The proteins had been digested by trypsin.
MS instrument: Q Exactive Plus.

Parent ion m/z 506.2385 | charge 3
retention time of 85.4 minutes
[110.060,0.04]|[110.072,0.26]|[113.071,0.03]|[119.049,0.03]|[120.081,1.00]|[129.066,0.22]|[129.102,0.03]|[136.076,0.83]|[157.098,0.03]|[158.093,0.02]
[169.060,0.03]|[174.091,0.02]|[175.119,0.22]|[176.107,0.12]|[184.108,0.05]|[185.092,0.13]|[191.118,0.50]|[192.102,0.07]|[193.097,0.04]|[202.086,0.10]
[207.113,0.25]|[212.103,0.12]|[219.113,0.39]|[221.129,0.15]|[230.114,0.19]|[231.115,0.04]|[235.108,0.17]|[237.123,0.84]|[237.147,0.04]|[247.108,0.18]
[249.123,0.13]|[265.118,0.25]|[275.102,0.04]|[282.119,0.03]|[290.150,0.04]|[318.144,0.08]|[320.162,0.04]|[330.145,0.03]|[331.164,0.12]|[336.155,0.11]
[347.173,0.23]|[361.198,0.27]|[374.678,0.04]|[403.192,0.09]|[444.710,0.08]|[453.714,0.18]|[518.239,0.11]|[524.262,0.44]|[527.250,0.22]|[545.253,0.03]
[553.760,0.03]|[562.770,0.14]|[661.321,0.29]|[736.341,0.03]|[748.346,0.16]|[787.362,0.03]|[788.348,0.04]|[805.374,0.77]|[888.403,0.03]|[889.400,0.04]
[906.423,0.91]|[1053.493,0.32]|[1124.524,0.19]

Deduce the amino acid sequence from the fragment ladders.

Precursor: m/z 506.2385; charge: 3+; neutral mass: 1515.694 Da.

Series: y; read from: C-terminus; start: water plus a proton (19.018):
y1 175.119: +156.101 = R
y2 361.198: +186.079 = W
y3 524.262: +163.064 = Y
y4 661.321: +137.059 = H
y5 748.346: +87.025 = S
y6 805.374: +57.028 = G
y7 906.423: +101.049 = T
y8 1053.493: +147.070 = F
y9 1124.524: +71.031 = A
From the final y ion to the whole peptide (MH+): 392.18 = residues not identified by this step

b ladder from the N-terminus, baseline proton = 1.007:
b ion 129.066: +128.059 = perhaps Q, or A + G (order unknown)
b ion 230.114: +101.048 = T

Between the cleavages of b 230.114 and y 1124.524, by the precursor mass: 163.07 = Y

Partial sequence: [gap 128.059]TYAFTGSHYWR.

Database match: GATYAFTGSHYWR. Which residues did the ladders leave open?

- GA: calculated 128.059, observed 128.059
Calculated mass 1515.690 Da; observed 1515.694 Da.

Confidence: 0.99
Explained peaks: immonium H 110.072 | immonium F 120.081 | b2+ 129.066 | immonium Y 136.076 | y1-NH3+ 158.093 | y1+ 175.119 | int AF-CO 191.118 | int YA-CO 207.113 | b3-H2O+ 212.103 | int AF 219.113 | int FT-CO 221.129 | b3+ 230.114 | int FT-H2O 231.115 | int YA 235.108 | int TY-CO 237.123 | int TY-H2O 247.108 | int FT 249.123 | int TY 265.118 | int GSH 282.119 | int ATY-H2O 318.144 | int AFT 320.162 | y4++ 331.164 | int ATY 336.155 | y2+ 361.198 | y5++ 374.678 | y6++ 403.192 | y7-H2O++ 444.710 | y7++ 453.714 | y8-H2O++ 518.239 | y3+ 524.262 | y8++ 527.250 | y9-H2O++ 553.760 | y9++ 562.770 | y4+ 661.321 | y5+ 748.346 | y6-H2O+ 787.362 | y6-NH3+ 788.348 | y6+ 805.374 | y7-H2O+ 888.403 | y7-NH3+ 889.400 | y7+ 906.423 | y8+ 1053.493 | y9+ 1124.524